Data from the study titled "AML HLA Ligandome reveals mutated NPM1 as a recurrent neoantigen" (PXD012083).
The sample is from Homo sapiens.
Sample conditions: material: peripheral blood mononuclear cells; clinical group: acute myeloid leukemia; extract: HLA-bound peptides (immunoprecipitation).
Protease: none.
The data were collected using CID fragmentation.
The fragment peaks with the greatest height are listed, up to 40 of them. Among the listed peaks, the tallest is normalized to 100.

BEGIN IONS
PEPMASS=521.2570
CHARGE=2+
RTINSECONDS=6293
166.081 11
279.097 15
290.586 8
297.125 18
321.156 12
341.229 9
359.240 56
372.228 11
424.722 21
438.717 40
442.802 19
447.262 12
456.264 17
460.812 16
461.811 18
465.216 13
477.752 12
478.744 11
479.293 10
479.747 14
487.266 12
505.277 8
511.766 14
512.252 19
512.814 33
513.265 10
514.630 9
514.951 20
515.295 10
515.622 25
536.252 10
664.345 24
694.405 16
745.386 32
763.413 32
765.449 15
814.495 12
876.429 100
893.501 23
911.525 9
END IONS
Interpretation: YDVKAPAMF [99%]
Modifications: none; Chemical formula: C49H72N10O13S; Mass error: -0.6 ppm; Bonds covered: 6 of 8; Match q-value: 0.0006; From protein: Small ribosomal subunit protein eS1 (RPS3A, P61247); Protein positions: 31-39; Neutral mass: 1040.499 Da
Identified fragments: 279.097 b2, 297.125 y2, 438.717 b8^2+, 465.216 y4, 512.252 parent-18^2+, 536.252 y5, 664.345 y6, 745.386 b7, 763.413 y7, 876.429 b8